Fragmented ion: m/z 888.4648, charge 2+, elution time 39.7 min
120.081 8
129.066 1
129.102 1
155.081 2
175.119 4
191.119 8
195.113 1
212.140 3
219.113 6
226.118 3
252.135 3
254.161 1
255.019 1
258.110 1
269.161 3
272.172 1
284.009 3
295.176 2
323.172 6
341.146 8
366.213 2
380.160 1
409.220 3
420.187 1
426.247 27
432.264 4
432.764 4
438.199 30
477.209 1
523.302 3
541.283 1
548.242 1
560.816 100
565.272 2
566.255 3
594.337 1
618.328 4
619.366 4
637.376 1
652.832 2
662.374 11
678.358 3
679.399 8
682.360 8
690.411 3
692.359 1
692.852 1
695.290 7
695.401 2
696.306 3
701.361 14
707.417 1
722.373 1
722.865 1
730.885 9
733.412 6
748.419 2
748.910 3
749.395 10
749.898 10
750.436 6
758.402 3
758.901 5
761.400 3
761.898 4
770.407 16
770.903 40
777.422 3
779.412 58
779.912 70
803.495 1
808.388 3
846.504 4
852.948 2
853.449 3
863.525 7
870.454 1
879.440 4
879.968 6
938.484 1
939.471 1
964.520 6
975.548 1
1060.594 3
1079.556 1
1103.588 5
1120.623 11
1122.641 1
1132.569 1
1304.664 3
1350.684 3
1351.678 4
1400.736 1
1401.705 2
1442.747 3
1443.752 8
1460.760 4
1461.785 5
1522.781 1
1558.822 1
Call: AFPPGADGAELAPRPGPR
Match probability: 99%
Error: +2.0 ppm | Explained intensity: 75% | Bond coverage: 12 of 17 | Source protein: Coiled-coil domain-containing protein 117 (CCDC117, Q8IWD4) | Protein positions: 31-48 | Species: Homo sapiens | Observed mass: 1774.915 Da
Annotation: 120.081 (imm. F) | 129.066 (GA internal) | 155.081 (PG internal) | 175.119 (y(1)) | 191.119 (a(2)) | 195.113 (PP internal) | 219.113 (b(2)) | 226.118 (PGA internal) | 252.135 (PPG internal) | 254.161 (y(2)-H2O) | 258.110 (GAE internal) | 272.172 (y(2)) | 323.172 (PPGA internal) | 341.146 (PGAD internal) | 409.220 (y(4)-NH3) | 426.247 (y(4)) | 438.199 (PPGAD internal) | 523.302 (y(10)-H2O^2) | 541.283 (b(6)) | 560.816 (y(11)^2) | 618.328 (y(12)^2) | 662.374 (y(6)-NH3) | 679.399 (y(6)) | 682.360 (y(14)^2) | 722.373 (y(15)-NH3^2) | 730.885 (y(15)^2) | 733.412 (y(7)-NH3) | 750.436 (y(7)) | 770.407 (y(16)-H2O^2) | 770.903 (y(16)-NH3^2) | 779.412 (y(16)^2) | 779.912 (y(16)^2 13C) | 846.504 (y(8)-NH3) | 852.948 (y(17)^2) | 853.449 (y(17)^2 13C) | 863.525 (y(8)) | 975.548 (y(9)-NH3) | 1103.588 (y(11)-NH3) | 1120.623 (y(11)) | 1350.684 (b(14)) | 1351.678 (b(14) 13C) | 1442.747 (y(15)-H2O) | 1460.760 (y(15))

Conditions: The origin of the sample is Homo sapiens. Digested with trypsin. Fragmentation was carried out by HCD.